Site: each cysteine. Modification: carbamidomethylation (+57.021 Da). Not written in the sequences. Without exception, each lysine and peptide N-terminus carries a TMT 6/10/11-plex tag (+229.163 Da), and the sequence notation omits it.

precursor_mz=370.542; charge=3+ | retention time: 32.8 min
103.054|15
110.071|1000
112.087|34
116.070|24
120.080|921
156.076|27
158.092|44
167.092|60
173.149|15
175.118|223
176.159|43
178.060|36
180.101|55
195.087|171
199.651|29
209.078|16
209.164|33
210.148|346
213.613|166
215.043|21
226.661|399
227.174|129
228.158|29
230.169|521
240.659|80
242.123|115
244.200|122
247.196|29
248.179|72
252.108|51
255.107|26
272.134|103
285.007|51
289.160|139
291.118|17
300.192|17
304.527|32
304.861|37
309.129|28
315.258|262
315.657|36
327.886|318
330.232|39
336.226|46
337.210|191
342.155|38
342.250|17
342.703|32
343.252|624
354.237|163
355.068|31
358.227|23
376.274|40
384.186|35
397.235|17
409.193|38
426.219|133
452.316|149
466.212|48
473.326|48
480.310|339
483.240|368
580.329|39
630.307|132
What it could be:
1. LHFGHNR | 99%
Mods: only the fixed ones
Formula: C47[13C]4H77N16[15N]O11
Calculated mass: 1108.6093 Da
Explained intensity: 69%
Backbone bonds with an ion: 6 of 6
Protein match: Electrogenic aspartate/glutamate antiporter SLC25A12, mitochondrial (Slc25a12, Q8BH59)
Position in protein: 135-141
Organism: Mus musculus
Order taken from the database: none
Annotation: {"110.071": "imm(H)", "112.087": "imm(R-NH3)", "120.080": "imm(F)", "158.092": "y1-NH3", "167.092": "int(GH-CO)", "175.118": "y1", "195.087": "int(GH)", "213.613": "y3²⁺", "230.169": "intact tag", "240.659": "b2²⁺", "242.123": "y4²⁺", "252.108": "int(HN)", "272.134": "y2-NH3", "289.160": "y2", "309.129": "int(GHN)", "315.258": "a1", "315.657": "y5²⁺", "342.155": "int(HFG)", "342.703": "b4²⁺", "343.252": "b1", "384.186": "y6²⁺", "409.193": "y3-NH3", "426.219": "y3", "452.316": "a2", "466.212": "y4-NH3", "480.310": "b2", "483.240": "y4", "630.307": "y5"}

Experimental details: Biological source: Mus musculus. The sample: material: CD4+ T cell blasts; extract: streptavidin affinity purification; mixed: p110δ-AviTag vs control pull-down, unstimulated vs TCR-stimulated. Digest: trypsin. Fragment spectra were generated by HCD and measured on Q Exactive Plus.